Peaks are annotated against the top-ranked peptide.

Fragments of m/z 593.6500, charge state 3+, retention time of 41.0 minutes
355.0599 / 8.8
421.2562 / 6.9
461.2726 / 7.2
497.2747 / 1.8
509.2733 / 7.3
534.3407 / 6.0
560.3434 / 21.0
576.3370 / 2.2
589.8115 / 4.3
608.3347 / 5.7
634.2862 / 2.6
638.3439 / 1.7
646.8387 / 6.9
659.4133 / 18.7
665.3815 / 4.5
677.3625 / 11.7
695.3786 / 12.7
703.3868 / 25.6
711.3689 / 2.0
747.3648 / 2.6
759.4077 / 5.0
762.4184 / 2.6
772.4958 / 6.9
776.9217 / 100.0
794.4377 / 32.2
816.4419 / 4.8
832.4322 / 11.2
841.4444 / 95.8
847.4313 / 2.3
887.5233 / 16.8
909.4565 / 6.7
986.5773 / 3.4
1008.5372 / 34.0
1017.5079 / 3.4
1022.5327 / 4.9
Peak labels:
- y3 +VFR, 421.26
- y4 +I, 534.34
- y5 +M, 665.38
- y6 +E, 794.44
- y7 +D, 909.46
- y8 +L, 1022.53
- y9^2 +R, 589.81
- y10^2 +N, 646.84
- y11^2 +L, 703.39
- y12^2 +F, 776.92
- y13^2 +E, 841.44
- y13-H2O^2, 832.43
Putative peptide: PEFLNRLDEMIVFR (very strong)
Modified residues: none | Theoretical neutral mass: 1777.9185 Da | Error: +5.4 ppm | Share of listed intensity explained: 62% | Order not shown by the fragments: V12-R14

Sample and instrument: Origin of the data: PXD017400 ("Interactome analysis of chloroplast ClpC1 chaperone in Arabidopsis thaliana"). The analysed material came from Arabidopsis thaliana. Sample details: material: rosette leaf, StrepTactin affinity eluate. Digestion enzyme: trypsin. Mass spectrometer used: Q Exactive.